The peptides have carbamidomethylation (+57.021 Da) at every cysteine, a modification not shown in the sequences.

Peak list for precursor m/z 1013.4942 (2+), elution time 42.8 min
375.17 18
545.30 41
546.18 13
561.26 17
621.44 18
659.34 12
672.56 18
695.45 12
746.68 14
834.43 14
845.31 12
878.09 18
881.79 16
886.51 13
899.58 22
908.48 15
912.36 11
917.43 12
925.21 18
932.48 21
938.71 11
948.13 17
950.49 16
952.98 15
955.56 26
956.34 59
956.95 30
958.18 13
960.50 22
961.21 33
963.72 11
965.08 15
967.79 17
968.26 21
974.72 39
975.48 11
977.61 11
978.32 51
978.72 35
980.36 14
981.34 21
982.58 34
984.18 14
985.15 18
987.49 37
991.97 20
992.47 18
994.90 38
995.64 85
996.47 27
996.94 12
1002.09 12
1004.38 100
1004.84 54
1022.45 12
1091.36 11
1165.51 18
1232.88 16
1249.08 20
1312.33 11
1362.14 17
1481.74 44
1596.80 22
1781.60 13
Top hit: CRIDAYQDTLYTHTLR
Confidence: about even, 60%
Peak labels:
- 545.30: b4
- 546.18: b4 isotope
- 886.51: y7-NH3
- 1004.38: parent-H2O^2+
- 1022.45: b8
- 1481.74: y12
- 1596.80: y13

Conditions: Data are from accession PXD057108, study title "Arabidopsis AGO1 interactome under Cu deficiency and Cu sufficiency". organism=Arabidopsis thaliana. Experimental condition: strain: Col-0; material: seedlings; time: 12 days growth; extract: Strep-Tactin affinity purification of TST-AGO1 complexes. Digestion protease: trypsin. Run on Orbitrap Fusion, fragmented with CID. Fragment m/z values are accurate only to about 0.5.